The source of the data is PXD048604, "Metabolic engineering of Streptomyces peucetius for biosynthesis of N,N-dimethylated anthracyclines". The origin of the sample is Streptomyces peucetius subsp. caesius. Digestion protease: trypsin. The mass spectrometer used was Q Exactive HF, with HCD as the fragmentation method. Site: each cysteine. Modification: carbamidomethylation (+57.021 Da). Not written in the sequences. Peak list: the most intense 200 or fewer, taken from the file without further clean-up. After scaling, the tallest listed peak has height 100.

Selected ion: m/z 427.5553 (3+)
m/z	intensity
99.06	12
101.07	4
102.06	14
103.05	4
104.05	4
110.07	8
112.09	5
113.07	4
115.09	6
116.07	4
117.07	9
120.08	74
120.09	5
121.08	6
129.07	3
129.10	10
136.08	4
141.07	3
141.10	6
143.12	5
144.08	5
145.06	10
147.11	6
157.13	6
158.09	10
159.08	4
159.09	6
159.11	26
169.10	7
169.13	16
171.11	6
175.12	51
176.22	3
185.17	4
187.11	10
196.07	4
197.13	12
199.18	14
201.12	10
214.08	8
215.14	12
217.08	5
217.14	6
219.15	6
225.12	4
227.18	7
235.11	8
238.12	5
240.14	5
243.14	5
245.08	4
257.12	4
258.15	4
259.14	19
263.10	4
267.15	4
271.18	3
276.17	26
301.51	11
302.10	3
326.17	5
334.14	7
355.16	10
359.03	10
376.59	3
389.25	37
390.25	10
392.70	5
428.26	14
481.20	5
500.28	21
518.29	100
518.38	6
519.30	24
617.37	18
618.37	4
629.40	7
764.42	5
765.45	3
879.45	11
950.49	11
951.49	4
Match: GSSVADFVEITR 99%
Modifications: none
Calculated monoisotopic mass: 1279.6408 Da
Intensity explained: 68%
Bond coverage: 9 of 11
From protein: Large ribosomal subunit protein uL2 (rplB, A0ABY6IB14)
Protein positions: 15-26
Species: Streptomyces peucetius
Neutral mass: 1279.644 Da
Residues the ladder does not order: G1-S2, S3-V4
Fragment matches: 518.29 = y4, 120.08 = imm. F, 175.12 = y1, 389.25 = y3, 276.17 = y2, 159.11 = SV-CO internal, 519.30 = y4 13C, 500.28 = y4-H2O, 259.14 = y2-NH3, 617.37 = y5, 102.06 = imm. E, 197.13 = IT-H2O internal, 215.14 = IT internal, 879.45 = y7, 950.49 = y8, 145.06 = b2, 390.25 = y3 13C, 187.11 = SV internal, 158.09 = y1-NH3, 117.07 = a2, 235.11 = DF-CO internal, 214.08 = b3-H2O, 169.10 = SV-H2O internal, 334.14 = ADF internal, 171.11 = VA internal, 121.08 = imm. F 13C, 764.42 = y6, 240.14 = SVA-H2O internal, 112.09 = imm. R-NH3, 243.14 = EI internal, 143.12 = VA-CO internal, 618.37 = y5 13C, 263.10 = DF internal, 951.49 = y8 13C, 225.12 = EI-H2O internal, 258.15 = SVA internal